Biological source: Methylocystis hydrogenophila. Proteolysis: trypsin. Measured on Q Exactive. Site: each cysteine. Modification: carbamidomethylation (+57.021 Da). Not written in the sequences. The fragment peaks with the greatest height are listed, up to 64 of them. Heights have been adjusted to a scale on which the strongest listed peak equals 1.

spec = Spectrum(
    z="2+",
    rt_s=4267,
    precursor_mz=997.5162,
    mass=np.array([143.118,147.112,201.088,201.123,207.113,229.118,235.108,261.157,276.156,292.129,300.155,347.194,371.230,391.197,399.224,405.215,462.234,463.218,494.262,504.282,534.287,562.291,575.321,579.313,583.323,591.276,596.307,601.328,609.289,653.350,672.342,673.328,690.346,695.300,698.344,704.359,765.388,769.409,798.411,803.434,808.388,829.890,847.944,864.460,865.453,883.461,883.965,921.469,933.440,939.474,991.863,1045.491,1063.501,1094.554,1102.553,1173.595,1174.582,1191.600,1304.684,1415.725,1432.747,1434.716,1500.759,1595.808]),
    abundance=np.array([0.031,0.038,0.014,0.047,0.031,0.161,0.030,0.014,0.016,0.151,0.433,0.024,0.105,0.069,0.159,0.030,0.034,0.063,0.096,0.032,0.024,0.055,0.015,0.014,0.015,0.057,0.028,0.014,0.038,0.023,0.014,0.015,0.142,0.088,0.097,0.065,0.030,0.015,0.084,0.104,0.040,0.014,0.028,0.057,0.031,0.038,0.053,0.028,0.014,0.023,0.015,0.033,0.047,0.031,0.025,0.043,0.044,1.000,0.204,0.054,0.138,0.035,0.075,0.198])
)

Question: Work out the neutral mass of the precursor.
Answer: By the relation M = (m/z − 1.00728) × 2, M is 1993.018 Da.

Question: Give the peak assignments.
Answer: 147.11 (y1) | 276.16 (y2) | 347.19 (y3) | 494.26 (y4) | 609.29 (y5) | 765.39 (y6) | 864.46 (y7) | 1094.55 (y9) | 1191.60 (y10) | 596.31 (y10++) | 1304.68 (y11) | 1432.75 (y12) | 1595.81 (y13) | 798.41 (y13++) | 847.94 (y14++) | 883.46 (y15++) | 229.12 (b2) | 300.16 (b3) | 399.22 (b4) | 562.29 (b5) | 690.35 (b6) | 803.43 (b7) | 1500.76 (b13) | 591.28 (y5-H2O) | 1173.60 (y10-H2O) | 1174.58 (y10-NH3) | 1415.73 (y12-NH3) | 939.47 (y16-NH3++) | 672.34 (b6-H2O) | 673.33 (b6-NH3) | 201.12 (a2) | 371.23 (a4) | 201.09 (internal EA) | 292.13 (internal YQ) | 391.20 (internal VYQ) | 405.22 (internal YQI) | 462.23 (internal AVYQ) | 463.22 (internal EAVY) | 504.28 (internal VYQI) | 583.32 (internal PTEVR) | 698.34 (internal PTEVRD) | 883.97 (y15++ M+1)

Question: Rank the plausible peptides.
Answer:
- VEAVYQIPTEVRDFAEK [99%]

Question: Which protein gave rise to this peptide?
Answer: Phasin (F7D13_12305, A0ABX6EJ18, Methylocystis rosea), residues 2 to 18 (not unique: other genes encoding it, 1).